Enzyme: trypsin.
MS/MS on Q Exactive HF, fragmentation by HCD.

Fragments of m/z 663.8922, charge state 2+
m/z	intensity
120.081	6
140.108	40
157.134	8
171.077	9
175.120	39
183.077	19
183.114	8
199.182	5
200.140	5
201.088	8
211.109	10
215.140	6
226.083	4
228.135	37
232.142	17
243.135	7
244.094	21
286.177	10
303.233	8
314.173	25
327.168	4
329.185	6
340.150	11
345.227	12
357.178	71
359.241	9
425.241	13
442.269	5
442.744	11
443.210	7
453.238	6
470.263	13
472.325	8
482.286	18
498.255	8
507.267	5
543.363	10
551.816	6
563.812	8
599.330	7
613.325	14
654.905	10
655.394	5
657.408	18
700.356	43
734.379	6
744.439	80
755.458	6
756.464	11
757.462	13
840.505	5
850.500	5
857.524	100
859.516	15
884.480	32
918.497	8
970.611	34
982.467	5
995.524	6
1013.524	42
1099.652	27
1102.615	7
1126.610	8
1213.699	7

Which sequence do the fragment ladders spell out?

The precursor ion (m/z 663.8922, charge 2+) has a neutral mass of 1325.770 Da.

Here is the y series, read from the C-terminus and starting from water plus a proton (19.018):
y1 175.120: +156.102 = R
y ion 359.241: +184.121 = a mass that would fit A + L/I
y ion 472.325: +113.084 = L/I
y ion 543.363: +71.038 = A
y ion 657.408: +114.045 = N
y ion 744.439: +87.031 = S
y ion 857.524: +113.085 = L/I
y ion 970.611: +113.087 = L/I
y ion 1099.652: +129.041 = E
y ion 1213.699: +114.047 = N
Gap from the last y ion to MH+: 113.08 = L/I

b ladder as read from the N-terminus, with a proton (1.007) as the base:
b2 228.135: +227.128 = a mass that would fit A + R, or L/I + N, or Q + V
b3 357.178: +129.043 = E
b4 470.263: +113.085 = L/I

Putting the steps together: LNELLSNAL[184.121 Da]R. This is not a full sequence. L = Leu or Ile.

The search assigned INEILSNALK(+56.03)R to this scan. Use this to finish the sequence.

Gap 184.121 -> K(+56.03) (184.121)
Total: 1325.767 Da calculated, 1325.770 Da from the precursor.

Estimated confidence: 90%
Explained peaks: y1 = 175.120, a2 = 200.140, b2-NH3 = 211.109, int. EI-CO = 215.140, int. NE-H2O = 226.083, b2 = 228.135, int. EI = 243.135, int. NE = 244.094, a3 = 329.185, b3-NH3 = 340.150, b3 = 357.178, y2 = 359.241, a4 = 442.269, b4-NH3 = 453.238, b4 = 470.263, y3 = 472.325, y4 = 543.363, y5 = 657.408, y6 = 744.439, y7-NH3 = 840.505, y7 = 857.524, y8 = 970.611, y9 = 1099.652, y10 = 1213.699